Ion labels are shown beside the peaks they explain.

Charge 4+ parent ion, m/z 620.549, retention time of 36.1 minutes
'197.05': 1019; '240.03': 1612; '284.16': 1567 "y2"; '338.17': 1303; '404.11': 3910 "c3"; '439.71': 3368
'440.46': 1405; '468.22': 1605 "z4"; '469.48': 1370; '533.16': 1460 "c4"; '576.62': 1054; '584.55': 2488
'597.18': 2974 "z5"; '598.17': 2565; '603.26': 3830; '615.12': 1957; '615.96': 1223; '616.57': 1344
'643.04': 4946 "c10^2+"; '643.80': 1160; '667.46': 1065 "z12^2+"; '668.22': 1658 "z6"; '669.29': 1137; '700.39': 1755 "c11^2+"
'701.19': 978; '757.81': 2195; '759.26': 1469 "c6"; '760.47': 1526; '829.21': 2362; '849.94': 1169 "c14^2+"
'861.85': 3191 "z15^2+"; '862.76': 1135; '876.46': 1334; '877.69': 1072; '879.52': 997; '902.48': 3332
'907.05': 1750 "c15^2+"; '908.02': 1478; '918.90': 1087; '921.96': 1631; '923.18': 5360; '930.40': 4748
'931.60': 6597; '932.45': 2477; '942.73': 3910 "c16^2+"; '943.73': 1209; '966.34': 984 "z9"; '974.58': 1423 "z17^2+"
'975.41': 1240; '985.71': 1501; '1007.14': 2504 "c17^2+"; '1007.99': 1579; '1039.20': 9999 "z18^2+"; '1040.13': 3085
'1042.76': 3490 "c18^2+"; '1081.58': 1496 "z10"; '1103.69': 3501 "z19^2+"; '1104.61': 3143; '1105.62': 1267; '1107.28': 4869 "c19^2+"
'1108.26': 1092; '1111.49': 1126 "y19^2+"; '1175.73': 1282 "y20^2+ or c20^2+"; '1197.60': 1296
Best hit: EQEELLKPYHDDLANAEAEHK
Chance of being right: 99%
Elemental formula: C107H163N29O39 | Calculated monoisotopic mass: 2478.1663 Da | Bond coverage: 14 of 20 | Protein: Eisosome protein 1 (EIS1, Q05050) | Species: Saccharomyces cerevisiae | Measured neutral mass: 2478.167 Da

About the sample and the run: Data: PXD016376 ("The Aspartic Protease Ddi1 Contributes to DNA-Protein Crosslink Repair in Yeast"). Taxon: Saccharomyces cerevisiae. Experimental condition: material: chromatin fraction. Peptides were generated by digestion with trypsin. Data were collected with EThcD fragmentation on Orbitrap Fusion. Fragment tolerance: 0.5 m/z.